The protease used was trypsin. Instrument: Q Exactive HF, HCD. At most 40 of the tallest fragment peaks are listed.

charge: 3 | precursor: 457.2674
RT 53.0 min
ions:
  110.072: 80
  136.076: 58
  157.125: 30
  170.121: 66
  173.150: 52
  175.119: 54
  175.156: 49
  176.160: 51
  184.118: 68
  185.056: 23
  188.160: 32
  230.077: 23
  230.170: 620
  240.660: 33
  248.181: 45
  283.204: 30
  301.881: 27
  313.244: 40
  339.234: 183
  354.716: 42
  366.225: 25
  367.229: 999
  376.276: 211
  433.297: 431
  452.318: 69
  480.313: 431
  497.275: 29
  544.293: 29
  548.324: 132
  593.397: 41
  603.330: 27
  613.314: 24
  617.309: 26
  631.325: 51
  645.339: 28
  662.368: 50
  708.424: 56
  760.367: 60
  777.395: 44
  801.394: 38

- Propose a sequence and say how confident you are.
  [+229.1629]-HLLDNDGK[+229.1629]
Conf.: 99%

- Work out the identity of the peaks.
  376.28: y1
433.30: y2
548.32: y3
662.37: y4
777.40: y5
367.23: b1
184.12: b1++
480.31: b2
240.66: b2++
593.40: b3
708.42: b4
354.72: b4++
645.34: y4-NH3
760.37: y5-NH3
339.23: a1
452.32: a2
230.08: int. DN
110.07: immonium H
230.17: intact tag